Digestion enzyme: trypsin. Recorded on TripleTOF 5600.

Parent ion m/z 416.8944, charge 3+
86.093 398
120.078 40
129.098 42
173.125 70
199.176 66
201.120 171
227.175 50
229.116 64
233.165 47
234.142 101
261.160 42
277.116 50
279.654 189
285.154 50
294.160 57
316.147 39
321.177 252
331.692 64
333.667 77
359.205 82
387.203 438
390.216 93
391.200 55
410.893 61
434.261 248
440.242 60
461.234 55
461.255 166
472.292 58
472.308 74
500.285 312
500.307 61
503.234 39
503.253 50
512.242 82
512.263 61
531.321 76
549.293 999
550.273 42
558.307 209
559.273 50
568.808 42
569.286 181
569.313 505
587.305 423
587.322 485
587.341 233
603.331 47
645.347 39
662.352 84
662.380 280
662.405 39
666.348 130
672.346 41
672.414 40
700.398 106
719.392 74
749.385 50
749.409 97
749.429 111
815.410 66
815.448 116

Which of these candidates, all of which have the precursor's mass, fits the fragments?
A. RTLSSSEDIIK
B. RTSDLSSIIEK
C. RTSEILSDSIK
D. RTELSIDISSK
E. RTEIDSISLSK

The answer is D. b and y ions matched in the spectrum: 0 for A, 0 for B, 6 for C, 13 for D and 6 for E.

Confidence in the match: probable
Fragment ions: y2 234.14 | b5-H2O^2 285.15 | b5^2 294.16 | y3 321.18 | y6^2 331.69 | a3 359.21 | b3 387.20 | precursor-H2O^3 410.89 | y4 434.26 | a4 472.29 | b4 500.29 | y5 549.29 | b5-H2O 569.31 | b5 587.32 | y6-NH3 645.35 | y6 662.38 | b6 700.40 | y7 749.41 | b7 815.41